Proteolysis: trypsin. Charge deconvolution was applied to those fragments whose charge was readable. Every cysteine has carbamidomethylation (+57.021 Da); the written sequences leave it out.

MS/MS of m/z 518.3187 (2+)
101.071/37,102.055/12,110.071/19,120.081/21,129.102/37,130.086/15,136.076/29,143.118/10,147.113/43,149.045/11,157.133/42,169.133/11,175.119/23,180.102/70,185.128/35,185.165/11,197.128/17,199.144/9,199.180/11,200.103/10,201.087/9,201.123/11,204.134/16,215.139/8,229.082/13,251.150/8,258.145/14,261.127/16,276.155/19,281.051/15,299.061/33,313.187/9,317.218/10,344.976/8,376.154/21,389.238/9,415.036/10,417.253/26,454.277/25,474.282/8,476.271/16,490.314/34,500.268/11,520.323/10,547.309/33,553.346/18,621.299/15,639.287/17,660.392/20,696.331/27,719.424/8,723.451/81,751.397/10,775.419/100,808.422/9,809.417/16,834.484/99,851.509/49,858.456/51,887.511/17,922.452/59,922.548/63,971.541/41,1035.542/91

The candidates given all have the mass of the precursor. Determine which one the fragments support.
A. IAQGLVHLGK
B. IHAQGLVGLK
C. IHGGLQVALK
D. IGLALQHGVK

Candidate A, IAQGLVHLGK. The b and y ions that match come to 11 for A, 5 for B, 3 for C and 2 for D.

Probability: 0.99
Identified fragments:
* 101.07 = Q immonium
* 110.07 = H immonium
* 129.10 = y1-H2O
* 130.09 = y1-NH3
* 147.11 = y1
* 157.13 = a2
* 185.13 = b2
* 204.13 = y2
* 313.19 = b3
* 317.22 = y3
* 454.28 = y4
* 553.35 = y5
* 719.42 = b7
* 723.45 = y7
* 834.48 = y8-NH3
* 851.51 = y8
* 922.55 = y9